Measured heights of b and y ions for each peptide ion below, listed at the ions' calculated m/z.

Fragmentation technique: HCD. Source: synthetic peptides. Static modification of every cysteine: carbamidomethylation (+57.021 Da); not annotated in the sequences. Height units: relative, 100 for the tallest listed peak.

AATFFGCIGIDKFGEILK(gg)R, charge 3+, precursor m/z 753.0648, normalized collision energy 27
143.08 8 b2
175.12 4 y1
244.13 16 b3
391.20 3 b4
417.26 2 y2
488.78 1 y7 2+
530.34 6 y3
538.27 3 b5
552.83 3 y8 2+
610.34 7 y9 2+
643.42 6 y4
666.89 5 y10 2+
695.40 25 y11 2+
751.94 13 y12 2+
772.47 3 y5
829.49 12 y6
831.95 14 y13 2+
860.46 92 y14 2+
934.00 100 y15 2+
976.56 8 y7
1007.53 39 y16 2+
1038.51 1 b10
1058.06 22 y17 2+
1093.57 2 y18 2+
1104.65 3 y8
1219.68 4 y9
1389.78 2 y11

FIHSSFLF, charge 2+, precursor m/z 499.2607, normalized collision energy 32
166.09 100 y1
279.17 12 y2
485.25 23 b4
572.28 25 b5
719.35 30 b6
832.44 13 b7

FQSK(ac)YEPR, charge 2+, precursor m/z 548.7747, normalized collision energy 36
175.12 7 y1
272.17 64 y2
276.13 16 b2
363.17 2 b3
367.70 1 y5 2+
401.21 8 y3
564.28 26 y4
734.38 14 y5
821.42 100 y6
949.47 7 y7

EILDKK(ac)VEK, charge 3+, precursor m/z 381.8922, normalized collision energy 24
147.11 6 y1
276.16 4 y2
337.22 16 y5 2+
375.22 5 y3
394.73 69 y6 2+
451.27 100 y7 2+
507.81 2 y8 2+
545.33 8 y4
673.42 6 y5
788.45 6 y6

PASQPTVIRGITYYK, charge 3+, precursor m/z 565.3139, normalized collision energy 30
147.11 22 y1
169.10 41 b2
256.13 11 b3
310.18 18 y2
384.19 12 b4
473.24 5 y3
504.29 2 b10 2+
507.29 2 y8 2+
556.83 2 y9 2+
560.83 3 b11 2+
574.29 4 y4
607.35 4 y10 2+
611.35 7 b12 2+
655.88 100 y11 2+
692.88 5 b13 2+
719.91 7 y12 2+
744.39 4 y6
763.42 78 y13 2+
798.94 60 y14 2+
900.49 2 y7
1013.58 3 y8
1112.65 3 y9
1213.69 3 y10
1310.75 18 y11

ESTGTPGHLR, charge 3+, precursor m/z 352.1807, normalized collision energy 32
175.12 23 y1
213.13 21 y3 2+
217.08 2 b2
241.65 8 y4 2+
288.20 20 y2
290.17 100 y5 2+
340.70 6 y6 2+
425.26 25 y3
482.28 75 y4
579.34 94 y5
680.38 3 y6
737.41 8 y7